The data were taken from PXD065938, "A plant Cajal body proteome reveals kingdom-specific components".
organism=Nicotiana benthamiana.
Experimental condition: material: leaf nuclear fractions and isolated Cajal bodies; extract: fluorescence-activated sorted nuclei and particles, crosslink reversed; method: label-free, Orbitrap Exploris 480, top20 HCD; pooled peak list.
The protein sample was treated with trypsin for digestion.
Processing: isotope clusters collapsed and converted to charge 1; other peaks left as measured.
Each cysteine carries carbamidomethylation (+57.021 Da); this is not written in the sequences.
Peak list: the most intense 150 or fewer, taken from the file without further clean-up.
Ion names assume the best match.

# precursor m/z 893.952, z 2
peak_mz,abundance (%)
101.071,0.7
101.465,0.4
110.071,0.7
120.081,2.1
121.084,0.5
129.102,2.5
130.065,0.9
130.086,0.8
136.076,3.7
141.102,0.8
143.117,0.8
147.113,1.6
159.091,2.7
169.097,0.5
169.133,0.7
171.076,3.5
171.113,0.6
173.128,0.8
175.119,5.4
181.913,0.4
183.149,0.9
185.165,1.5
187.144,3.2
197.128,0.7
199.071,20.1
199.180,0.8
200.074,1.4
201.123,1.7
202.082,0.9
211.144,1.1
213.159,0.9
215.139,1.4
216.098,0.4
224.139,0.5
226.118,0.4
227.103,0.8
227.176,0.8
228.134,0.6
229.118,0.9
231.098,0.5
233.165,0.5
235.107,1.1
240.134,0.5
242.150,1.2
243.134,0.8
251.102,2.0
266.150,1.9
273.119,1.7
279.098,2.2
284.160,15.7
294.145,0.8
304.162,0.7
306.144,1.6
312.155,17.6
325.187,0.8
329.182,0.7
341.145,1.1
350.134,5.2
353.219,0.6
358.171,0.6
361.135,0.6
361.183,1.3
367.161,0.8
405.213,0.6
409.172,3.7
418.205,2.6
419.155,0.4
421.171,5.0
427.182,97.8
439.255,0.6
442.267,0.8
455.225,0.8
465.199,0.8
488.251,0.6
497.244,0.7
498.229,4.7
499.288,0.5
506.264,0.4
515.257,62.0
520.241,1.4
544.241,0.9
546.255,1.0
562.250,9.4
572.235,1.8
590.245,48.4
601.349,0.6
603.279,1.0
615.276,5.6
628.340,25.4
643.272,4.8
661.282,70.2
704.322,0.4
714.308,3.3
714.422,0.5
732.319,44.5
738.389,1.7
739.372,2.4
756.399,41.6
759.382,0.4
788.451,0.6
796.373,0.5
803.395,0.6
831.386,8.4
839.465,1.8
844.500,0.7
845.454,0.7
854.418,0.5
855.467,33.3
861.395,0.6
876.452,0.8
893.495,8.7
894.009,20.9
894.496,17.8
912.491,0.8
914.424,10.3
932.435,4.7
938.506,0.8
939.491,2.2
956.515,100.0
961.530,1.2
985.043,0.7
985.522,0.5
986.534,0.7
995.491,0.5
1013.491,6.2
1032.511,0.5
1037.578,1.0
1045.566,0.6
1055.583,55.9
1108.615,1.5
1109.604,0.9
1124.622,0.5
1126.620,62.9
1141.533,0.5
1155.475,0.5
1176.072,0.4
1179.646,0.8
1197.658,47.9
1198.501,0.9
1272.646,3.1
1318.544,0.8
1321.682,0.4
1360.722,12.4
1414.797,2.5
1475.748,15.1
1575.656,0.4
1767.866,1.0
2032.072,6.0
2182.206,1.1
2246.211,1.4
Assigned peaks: [(175.119, "y1"), (304.162, "y2"), (361.183, "y3"), (418.205, "y4"), (515.257, "y5"), (628.340, "y6"), (756.399, "y7"), (855.467, "y8"), (956.515, "y9"), (1055.583, "y10"), (1126.620, "y11"), (1197.658, "y12"), (1360.722, "y13"), (1475.748, "y14"), (199.071, "b2"), (312.155, "b3"), (427.182, "b4"), (590.245, "b5"), (661.282, "b6"), (732.319, "b7"), (831.386, "b8"), (932.435, "b9"), (1272.646, "b12"), (497.244, "y5-H2O"), (498.229, "y5-NH3"), (739.372, "y7-NH3"), (938.506, "y9-H2O"), (939.491, "y9-NH3"), (1037.578, "y10-H2O"), (1108.615, "y11-H2O"), (1109.604, "y11-NH3"), (1179.646, "y12-H2O"), (294.145, "b3-H2O"), (409.172, "b4-H2O"), (572.235, "b5-H2O"), (643.272, "b6-H2O"), (714.308, "b7-H2O"), (914.424, "b9-H2O"), (1013.491, "b10-H2O"), (171.076, "a2"), (284.160, "a3"), (562.250, "a5"), (704.322, "a7"), (803.395, "a8"), (143.117, "int. GI-CO"), (171.113, "int. GI"), (173.128, "int. VT-CO"), (183.149, "int. LP-CO"), (201.123, "int. VT"), (211.144, "int. LP"), (228.134, "int. VQ"), (229.118, "int. ID"), (235.107, "int. YA"), (242.150, "int. QL"), (251.102, "int. DY-CO"), (279.098, "int. DY"), (306.144, "int. YAA"), (325.187, "int. LPGG"), (329.182, "int. TVQ"), (341.145, "int. PGGE"), (350.134, "int. DYA"), (405.213, "int. YAAV"), (421.171, "int. DYAA"), (442.267, "int. TVQL"), (101.071, "imm. Q"), (136.076, "imm. Y"), (200.074, "b2 isotope")]
Proposed peptide: [Delta:H(2)C(2)]-DGIDYAAVTVQLPGGER
Conf.: 0.85
Runners-up: none close
Share of listed intensity explained: 87%
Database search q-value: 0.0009
Residues the ladder does not order: D1-G2